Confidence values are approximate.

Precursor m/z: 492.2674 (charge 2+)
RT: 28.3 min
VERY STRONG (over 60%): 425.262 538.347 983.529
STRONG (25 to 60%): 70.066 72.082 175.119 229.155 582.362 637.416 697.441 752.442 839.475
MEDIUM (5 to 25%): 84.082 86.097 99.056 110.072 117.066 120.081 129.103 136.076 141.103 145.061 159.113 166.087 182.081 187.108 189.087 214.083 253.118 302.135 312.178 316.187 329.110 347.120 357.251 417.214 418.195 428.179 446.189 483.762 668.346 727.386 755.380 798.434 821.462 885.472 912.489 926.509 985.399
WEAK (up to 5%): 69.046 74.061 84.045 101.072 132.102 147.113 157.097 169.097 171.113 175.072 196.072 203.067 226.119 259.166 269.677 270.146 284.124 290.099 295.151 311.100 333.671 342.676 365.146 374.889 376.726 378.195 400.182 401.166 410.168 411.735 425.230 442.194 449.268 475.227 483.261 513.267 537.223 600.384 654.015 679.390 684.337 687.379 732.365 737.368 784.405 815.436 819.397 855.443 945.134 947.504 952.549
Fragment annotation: 175.119 [y1], 312.178 [y2], 425.262 [y3], 538.347 [y4], 269.677 [y4++], 637.416 [y5], 752.442 [y6], 376.726 [y6++], 839.475 [y7], 926.509 [y8], 145.061 [b2], 347.120 [b4], 446.189 [b5], 295.151 [y2-NH3], 821.462 [y7-H2O], 214.083 [b3-H2O], 329.110 [b4-H2O], 428.179 [b5-H2O], 117.066 [a2], 418.195 [a5], 483.261 [precursor-H2O++], 983.529 [precursor], 175.072 [internal-SS], 203.067 [internal-SD], 284.124 [internal-SDV-H2O], 290.099 [internal-SSD], 302.135 [internal-SDV], 72.082 [immonium V], 86.097 [immonium L/I], 110.072 [immonium H]
ID: GSSDVIIHR - 99%
Formula: C41H70N14O14
Calculated monoisotopic mass: 982.5196 Da
Intensity explained: 59%
Backbone bonds with an ion: 8 of 8
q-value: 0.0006
Taxon: Homo sapiens
Order taken from the database: none

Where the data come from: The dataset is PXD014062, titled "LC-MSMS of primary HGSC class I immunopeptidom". Sample origin: Homo sapiens. Experimental condition: material: ovarian tumor tissue; clinical group: high-grade serous ovarian carcinoma; extract: MHC class I immunoprecipitated peptides (W6/32). A protease was not used on the sample before the peptides were measured. Acquired on Q Exactive HF.